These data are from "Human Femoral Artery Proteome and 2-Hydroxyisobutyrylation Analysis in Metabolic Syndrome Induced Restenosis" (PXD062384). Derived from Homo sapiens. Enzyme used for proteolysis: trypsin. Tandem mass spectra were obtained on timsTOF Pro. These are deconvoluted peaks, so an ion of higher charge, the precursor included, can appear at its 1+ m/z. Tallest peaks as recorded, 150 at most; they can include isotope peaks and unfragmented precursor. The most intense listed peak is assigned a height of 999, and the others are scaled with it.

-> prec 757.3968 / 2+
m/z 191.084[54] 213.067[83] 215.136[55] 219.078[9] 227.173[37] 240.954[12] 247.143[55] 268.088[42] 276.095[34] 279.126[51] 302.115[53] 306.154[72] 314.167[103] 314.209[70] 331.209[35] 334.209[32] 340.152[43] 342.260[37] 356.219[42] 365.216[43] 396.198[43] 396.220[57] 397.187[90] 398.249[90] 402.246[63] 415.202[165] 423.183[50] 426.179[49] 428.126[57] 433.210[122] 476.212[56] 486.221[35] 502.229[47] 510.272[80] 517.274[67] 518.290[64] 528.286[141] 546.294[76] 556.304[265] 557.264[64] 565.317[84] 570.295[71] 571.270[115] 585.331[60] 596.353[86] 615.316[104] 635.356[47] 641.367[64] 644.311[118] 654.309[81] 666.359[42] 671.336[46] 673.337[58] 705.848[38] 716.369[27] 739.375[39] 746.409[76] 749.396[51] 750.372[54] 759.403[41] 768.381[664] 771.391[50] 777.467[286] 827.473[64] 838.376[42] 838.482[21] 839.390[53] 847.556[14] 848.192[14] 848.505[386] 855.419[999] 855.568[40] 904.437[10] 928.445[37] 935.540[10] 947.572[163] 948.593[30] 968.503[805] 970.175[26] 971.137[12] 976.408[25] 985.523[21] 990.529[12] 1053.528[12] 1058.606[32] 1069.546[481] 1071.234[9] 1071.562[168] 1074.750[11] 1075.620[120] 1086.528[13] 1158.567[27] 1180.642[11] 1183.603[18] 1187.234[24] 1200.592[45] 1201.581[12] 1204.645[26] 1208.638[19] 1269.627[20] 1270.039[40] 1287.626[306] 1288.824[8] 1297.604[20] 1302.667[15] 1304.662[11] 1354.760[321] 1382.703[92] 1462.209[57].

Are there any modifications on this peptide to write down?
Modifications to report: none.

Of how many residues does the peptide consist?
A total of 13 residues.

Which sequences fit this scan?
#1 LLSMTLSPDLHMR (firm)

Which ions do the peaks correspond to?
y7 = 855.419, y8 = 968.503, y6 = 768.381, y9 = 1069.546, y11 = 1287.626, y4 = 556.304, b10 = 1071.562, b5-H2O = 528.286, internal LSMT = 433.210, y11^2 = 644.311, y12-H2O = 1382.703, y5-NH3 = 654.309, b5 = 546.294, b7 = 746.409, y2 = 306.154, b3 = 314.209, b6-H2O = 641.367, internal SM-CO = 191.084, y6-H2O = 750.372, y5 = 671.336, y10 = 1200.592, y7-NH3 = 838.376, b2 = 227.173, y11-H2O = 1269.627, b11 = 1208.638, a11 = 1180.642, internal SM = 219.078

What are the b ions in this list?
b2, b3, b5, b7, b10 and b11.

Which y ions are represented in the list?
y2, y4, y5, y6, y7, y8, y9, y10 and y11.

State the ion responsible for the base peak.
Peak at m/z 855.419, assigned y7: the last 7 residues (SPDLHMR), charge 1+.